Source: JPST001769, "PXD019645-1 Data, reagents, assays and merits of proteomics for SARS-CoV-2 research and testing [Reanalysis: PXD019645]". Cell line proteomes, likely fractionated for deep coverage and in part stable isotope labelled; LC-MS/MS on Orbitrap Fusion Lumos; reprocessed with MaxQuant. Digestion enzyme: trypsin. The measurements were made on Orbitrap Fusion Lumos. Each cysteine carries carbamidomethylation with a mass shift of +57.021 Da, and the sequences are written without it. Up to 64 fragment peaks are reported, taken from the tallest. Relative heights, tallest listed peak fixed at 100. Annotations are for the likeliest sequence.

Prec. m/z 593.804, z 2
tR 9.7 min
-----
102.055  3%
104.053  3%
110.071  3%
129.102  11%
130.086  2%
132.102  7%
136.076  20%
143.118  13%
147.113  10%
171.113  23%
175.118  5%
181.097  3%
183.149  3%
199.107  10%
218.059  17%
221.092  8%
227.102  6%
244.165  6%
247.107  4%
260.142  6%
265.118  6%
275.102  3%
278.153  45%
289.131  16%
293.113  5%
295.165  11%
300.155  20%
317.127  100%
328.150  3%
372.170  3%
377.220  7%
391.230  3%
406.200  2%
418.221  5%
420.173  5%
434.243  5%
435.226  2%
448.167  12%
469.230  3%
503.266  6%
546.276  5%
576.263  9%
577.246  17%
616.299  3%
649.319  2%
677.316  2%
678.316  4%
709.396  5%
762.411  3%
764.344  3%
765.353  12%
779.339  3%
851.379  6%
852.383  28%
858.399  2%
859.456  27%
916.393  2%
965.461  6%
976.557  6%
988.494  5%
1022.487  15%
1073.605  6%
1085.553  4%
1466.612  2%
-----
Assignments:
147.11: y1
244.17: y2
391.23: y3
649.32: y5
762.41: y6
859.46: y7
988.49: y8
1085.55: y9
199.11: b2
328.15: b3
129.10: y1-18
130.09: y1-17
181.10: b2-18
1022.49: b9-18
171.11: a2
300.16: a3
469.23: internal EPLE
616.30: internal PLEEF
102.06: imm. E
Assignment: TPEPLEEFPK (confidence 0.99)
Elemental formula: C55H83N11O18 | Calculated monoisotopic mass: 1185.5918 Da | Bond coverage: 8 of 9 | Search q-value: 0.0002 | Precursor neutral mass: 1185.593 Da | Stretches of unproven order: none